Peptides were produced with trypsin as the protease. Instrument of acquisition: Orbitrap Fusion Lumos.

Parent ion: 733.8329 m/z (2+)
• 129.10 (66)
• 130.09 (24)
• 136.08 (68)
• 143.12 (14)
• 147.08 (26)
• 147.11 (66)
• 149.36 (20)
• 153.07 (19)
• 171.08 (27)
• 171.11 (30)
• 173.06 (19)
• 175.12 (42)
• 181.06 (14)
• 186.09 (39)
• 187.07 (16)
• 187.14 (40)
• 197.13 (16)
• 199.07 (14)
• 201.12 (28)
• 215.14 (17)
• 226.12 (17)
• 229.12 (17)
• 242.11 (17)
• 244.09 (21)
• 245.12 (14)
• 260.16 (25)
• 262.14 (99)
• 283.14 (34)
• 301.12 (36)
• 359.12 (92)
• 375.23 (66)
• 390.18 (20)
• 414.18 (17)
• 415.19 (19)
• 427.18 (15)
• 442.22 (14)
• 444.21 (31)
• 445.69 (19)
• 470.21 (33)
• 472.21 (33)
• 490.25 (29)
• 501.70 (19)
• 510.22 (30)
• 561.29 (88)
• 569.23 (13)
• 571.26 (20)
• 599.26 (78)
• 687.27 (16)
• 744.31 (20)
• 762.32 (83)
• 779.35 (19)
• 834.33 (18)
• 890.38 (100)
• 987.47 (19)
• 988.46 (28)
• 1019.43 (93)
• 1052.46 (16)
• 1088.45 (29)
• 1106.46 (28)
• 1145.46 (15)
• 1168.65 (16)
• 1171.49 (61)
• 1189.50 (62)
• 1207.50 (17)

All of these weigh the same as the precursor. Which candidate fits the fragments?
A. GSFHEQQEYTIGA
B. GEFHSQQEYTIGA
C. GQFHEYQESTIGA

C
Ion types: b and y; matched: 5 for A, 6 for B and 12 for C.

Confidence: 99%
Fragment annotation: 147.08 (y2), 260.16 (y3), 186.09 (b2), 470.21 (b4), 599.26 (b5), 762.32 (b6), 890.38 (b7), 445.69 (b7^2), 1019.43 (b8), 510.22 (b8^2), 1106.46 (b9), 1207.50 (b10), 744.31 (b6-H2O), 501.70 (b8-NH3^2), 1088.45 (b9-H2O), 1189.50 (b10-H2O), 442.22 (a4), 571.26 (a5), 414.18 (FHE internal), 136.08 (immonium Y)